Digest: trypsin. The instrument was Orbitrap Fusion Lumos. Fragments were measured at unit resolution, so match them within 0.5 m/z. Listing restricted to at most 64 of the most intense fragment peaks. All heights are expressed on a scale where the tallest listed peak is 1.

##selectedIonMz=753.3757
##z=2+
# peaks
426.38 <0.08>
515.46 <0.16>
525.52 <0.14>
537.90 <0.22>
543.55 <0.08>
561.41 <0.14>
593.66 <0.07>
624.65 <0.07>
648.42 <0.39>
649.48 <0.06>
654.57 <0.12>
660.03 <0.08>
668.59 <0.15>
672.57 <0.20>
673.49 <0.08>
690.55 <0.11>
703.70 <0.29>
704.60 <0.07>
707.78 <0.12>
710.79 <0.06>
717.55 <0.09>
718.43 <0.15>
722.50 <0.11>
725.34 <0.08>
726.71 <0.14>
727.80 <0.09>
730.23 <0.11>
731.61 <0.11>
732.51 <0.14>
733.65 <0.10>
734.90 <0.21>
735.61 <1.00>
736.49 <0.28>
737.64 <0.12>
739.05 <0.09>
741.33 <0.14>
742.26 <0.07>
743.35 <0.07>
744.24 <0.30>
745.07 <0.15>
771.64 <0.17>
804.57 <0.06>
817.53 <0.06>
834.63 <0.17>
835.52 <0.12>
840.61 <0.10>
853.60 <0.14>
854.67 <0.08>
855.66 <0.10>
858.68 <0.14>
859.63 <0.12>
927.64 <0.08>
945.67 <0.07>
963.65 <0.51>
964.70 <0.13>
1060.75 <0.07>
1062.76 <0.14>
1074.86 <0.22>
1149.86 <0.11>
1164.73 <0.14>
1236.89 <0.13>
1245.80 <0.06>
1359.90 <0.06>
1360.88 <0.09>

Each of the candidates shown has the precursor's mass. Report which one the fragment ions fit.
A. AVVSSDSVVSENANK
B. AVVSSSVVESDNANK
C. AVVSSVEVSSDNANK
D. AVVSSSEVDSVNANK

C
Count the b and y ions that match: 9 for A, 12 for B, 18 for C and 9 for D.

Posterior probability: 0.99
Peak identities: 735.61 -> y7 | 963.65 -> y9 | 648.42 -> y6 | 736.49 -> y7 isotope | 672.57 -> b7 | 834.63 -> y8 | 771.64 -> b8 | 515.46 -> a6 | 668.59 -> y13^2 | 561.41 -> y5 | 525.52 -> b6-H2O | 1062.76 -> y10 | 858.68 -> b9 | 1236.89 -> y12 | 964.70 -> y9 isotope | 654.57 -> b7-H2O | 835.52 -> y8 isotope | 1149.86 -> y11 | 840.61 -> b9-H2O | 717.55 -> y7-H2O | 543.55 -> b6 | 927.64 -> b10-H2O | 673.49 -> b7 isotope | 426.38 -> b5-H2O | 1060.75 -> b11 | 1359.90 -> b14 | 817.53 -> y8-NH3 | 1245.80 -> b13 | 649.48 -> y6 isotope